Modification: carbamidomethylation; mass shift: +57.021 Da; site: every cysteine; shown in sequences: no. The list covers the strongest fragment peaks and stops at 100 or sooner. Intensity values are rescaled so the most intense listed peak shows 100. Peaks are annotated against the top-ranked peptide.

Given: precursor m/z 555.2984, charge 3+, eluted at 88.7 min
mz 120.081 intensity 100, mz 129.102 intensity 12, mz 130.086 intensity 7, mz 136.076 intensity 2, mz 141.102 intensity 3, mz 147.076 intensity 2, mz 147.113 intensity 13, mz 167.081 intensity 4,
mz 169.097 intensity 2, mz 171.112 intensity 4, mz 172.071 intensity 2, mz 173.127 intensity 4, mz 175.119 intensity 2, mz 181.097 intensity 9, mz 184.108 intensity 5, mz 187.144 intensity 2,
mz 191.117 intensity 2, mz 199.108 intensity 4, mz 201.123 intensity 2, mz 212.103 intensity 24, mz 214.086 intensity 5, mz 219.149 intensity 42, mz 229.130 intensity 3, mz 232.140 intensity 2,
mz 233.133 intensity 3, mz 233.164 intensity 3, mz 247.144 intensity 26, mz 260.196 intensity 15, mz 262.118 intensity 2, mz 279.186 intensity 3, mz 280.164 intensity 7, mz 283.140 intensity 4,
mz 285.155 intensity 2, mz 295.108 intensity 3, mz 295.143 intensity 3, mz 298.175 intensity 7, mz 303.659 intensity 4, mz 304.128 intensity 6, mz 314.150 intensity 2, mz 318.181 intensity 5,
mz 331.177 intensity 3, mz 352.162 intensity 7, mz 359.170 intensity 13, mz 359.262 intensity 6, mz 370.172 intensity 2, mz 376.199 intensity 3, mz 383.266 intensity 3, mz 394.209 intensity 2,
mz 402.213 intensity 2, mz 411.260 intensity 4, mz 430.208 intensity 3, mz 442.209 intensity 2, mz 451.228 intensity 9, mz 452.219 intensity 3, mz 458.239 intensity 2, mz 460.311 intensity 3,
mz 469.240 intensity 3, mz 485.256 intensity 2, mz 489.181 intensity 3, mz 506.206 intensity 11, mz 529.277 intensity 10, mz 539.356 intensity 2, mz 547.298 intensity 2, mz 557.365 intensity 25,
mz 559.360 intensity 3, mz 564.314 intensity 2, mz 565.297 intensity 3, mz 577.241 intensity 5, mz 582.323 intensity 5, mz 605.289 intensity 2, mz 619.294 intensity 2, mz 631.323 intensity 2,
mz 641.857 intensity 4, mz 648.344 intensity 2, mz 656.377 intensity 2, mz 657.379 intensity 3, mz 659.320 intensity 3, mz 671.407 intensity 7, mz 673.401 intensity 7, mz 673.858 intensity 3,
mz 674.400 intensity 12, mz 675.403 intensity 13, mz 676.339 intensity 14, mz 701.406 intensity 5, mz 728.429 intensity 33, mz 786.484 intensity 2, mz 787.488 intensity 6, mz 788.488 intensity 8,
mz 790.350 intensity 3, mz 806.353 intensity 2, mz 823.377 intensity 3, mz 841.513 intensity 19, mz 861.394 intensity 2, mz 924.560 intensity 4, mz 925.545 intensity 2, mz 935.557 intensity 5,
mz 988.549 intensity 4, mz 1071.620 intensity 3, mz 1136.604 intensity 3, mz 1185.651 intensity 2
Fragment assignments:
y1: 147.113
y2: 260.196
y3: 359.262
y4: 460.311
y5: 557.365
y5^2: 279.186
y6: 671.407
y7: 728.429
y8: 841.513
y9: 988.549
y12^2: 673.858
b2: 247.144
b3: 318.181
b5: 529.277
b6: 676.339
b7: 823.377
y1-18: 129.102
y1-17: 130.086
y5-18: 539.356
y10-64: 1071.620
y12-64^2: 641.857
b6-17: 659.320
b7-17: 806.353
a2: 219.149
internal-AP-28: 141.102
internal-AP: 169.097
internal-IG: 171.112
internal-GN: 172.071
internal-TV-28: 173.127
internal-PT-18: 181.097
internal-PN-28: 184.108
internal-PT: 199.108
internal-TV: 201.123
internal-PN: 212.103
internal-NF: 262.118
internal-PTV-18: 280.164
internal-APN: 283.140
internal-IGN: 285.155
internal-FM[Oxidation]: 295.108
internal-PTV: 298.175
internal-PNF: 359.170
internal-GNPT: 370.172
internal-PTVL: 411.260
internal-FAPN: 430.208
internal-PNFM[Oxidation]: 506.206
internal-PNFM[Oxidation]I: 619.294
imm F: 120.081
Rank 1: VFAPNFM[Oxidation]IGNPTVLK
Confidence: 0.99
Modifications: oxidation on M7
Molecular formula: C78H122N18O20S
Calculated monoisotopic mass: 1662.8803 Da
Precursor mass error: -4.2 ppm
Explained intensity: 71%
Source protein: NAD-dependent succinate-semialdehyde dehydrogenase (IGS65_007430, A0AAX1K196)
Protein positions: 141-155
Species: Streptococcus mutans
Observed mass: 1662.873 Da
Order taken from the database: V1-F2, P4-N5

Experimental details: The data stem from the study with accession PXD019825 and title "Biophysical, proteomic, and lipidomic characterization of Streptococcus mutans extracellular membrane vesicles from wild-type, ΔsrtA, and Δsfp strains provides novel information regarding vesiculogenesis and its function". Sample organism: Streptococcus mutans serotype C. The sample: material: cytoplasmic membrane; medium: Terleckyj defined medium; genotype: wild type. Proteolysis: trypsin. Source instrument: Q Exactive HF.